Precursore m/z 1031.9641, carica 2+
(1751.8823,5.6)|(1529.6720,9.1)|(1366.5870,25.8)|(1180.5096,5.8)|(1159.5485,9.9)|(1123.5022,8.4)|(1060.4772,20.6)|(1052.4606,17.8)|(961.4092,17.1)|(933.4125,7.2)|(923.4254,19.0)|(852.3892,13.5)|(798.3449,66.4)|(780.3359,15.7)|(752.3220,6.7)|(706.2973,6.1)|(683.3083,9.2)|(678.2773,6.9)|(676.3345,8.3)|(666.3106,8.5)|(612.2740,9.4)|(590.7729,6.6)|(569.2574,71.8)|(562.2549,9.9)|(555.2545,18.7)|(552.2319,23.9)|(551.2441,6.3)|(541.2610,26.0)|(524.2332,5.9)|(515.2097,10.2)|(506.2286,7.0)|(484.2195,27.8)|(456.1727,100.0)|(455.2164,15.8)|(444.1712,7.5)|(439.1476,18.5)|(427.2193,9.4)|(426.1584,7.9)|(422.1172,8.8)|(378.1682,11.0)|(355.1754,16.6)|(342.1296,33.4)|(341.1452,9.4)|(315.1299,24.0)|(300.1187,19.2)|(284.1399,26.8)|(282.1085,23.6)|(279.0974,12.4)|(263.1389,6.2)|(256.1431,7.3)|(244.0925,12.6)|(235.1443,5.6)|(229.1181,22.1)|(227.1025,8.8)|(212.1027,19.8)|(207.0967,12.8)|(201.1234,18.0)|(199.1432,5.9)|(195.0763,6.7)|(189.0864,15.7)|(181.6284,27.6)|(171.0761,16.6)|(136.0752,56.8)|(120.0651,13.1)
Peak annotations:
ion	m/z
y1 +T	120.0651
y2 +S	207.0967
b2 +NP	212.1027
b3 +E	341.1452
b4 +D	456.1727
b5 +I	569.2574
b6 +P	666.3106
b7 +W	852.3892
b8 +A	923.4254
b9 +E	1052.4606
b10 +A	1123.5022
b11 +G	1180.5096
b13 +AD	1366.5870
b14 +Y	1529.6720
y2-H2O	189.0864
b2-NH3	195.0763
b4-NH3	439.1476
b5-H2O	551.2441
b5-NH3	552.2319
a5	541.2610
VV internal	199.1432
DI-CO internal	201.1234
PE internal	227.1025
DI internal	229.1181
YV-CO internal	235.1443
GAD internal	244.0925
PW-CO internal	256.1431
YV internal	263.1389
DY internal	279.0974
PW internal	284.1399
AGAD internal	315.1299
PED internal	342.1296
PWA internal	355.1754
DYV internal	378.1682
PEDI internal	455.2164
PWAE internal	484.2195
PWAEA internal	555.2545
PWAEAG internal	612.2740
immonium Y	136.0752
Possible peptides:
  NPEDIPWAEAGADYVVEST (prob. 99%)
Chemical formula: C91H131N21O34
Calculated mass: 2061.9167 Da
Matched intensity: 69%
Stretches of unproven order: N1-P2, A12-D13, V15-E17

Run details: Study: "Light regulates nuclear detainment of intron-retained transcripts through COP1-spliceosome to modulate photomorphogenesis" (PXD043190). The sample is from Arabidopsis thaliana. The sample: genotype: DCS2 overexpression (YFP tag); treatment: immunoprecipitation bait DCS2 (YFP tag). Peptides were produced with trypsin as the protease. Mass spectrometer: Orbitrap Fusion. Fragmentation method: HCD.